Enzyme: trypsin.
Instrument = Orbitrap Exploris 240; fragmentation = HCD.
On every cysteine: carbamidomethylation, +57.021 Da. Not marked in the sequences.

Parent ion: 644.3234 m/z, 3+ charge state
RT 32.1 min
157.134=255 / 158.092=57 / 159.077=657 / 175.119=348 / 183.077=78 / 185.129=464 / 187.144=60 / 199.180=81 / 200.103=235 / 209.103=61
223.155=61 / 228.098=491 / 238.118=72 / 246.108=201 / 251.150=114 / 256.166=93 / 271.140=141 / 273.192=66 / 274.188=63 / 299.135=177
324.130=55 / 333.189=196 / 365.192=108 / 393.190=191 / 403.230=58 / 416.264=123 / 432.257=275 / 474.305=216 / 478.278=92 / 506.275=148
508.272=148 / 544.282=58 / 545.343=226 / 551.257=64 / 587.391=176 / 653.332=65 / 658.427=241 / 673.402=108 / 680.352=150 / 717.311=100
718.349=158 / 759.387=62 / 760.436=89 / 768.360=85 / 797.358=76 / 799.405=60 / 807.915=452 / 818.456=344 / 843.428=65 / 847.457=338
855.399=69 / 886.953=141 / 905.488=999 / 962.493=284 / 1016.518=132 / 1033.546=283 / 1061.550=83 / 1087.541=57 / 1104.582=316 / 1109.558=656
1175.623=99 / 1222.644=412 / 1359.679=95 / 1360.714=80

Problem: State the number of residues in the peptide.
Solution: 19 amino acid residues.

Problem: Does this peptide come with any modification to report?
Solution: No modifications to list.

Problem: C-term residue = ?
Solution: Arginine [R].

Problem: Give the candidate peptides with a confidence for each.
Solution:
- SASAPSAHLFDSSQLVSAR (confident)

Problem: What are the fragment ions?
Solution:
175.12 y(1)
333.19 y(3)
432.26 y(4)
545.34 y(5)
673.40 y(6)
760.44 y(7)
847.46 y(8)
962.49 y(9)
1109.56 y(10)
1222.64 y(11)
680.35 y(12)(2+)
759.39 y(14)(2+)
807.92 y(15)(2+)
843.43 y(16)(2+)
886.95 y(17)(2+)
159.08 b(2)
246.11 b(3)
158.09 y(1)-NH3
799.41 y(15)-NH3(2+)
228.10 b(3)-H2O
299.14 b(4)-H2O
209.10 AH internal
223.16 HL-CO internal
251.15 HL internal
393.19 PSAH internal
506.28 PSAHL internal

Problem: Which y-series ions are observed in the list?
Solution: y1, y3, y4, y5, y6, y7, y8, y9, y10, y11, y12, y14, y15, y16 and y17.

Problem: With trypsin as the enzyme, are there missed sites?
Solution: None.

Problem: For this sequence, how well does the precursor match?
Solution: The m/z should be 644.3254 in theory, so the error is -3.1 ppm.

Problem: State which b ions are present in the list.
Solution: b2 and b3.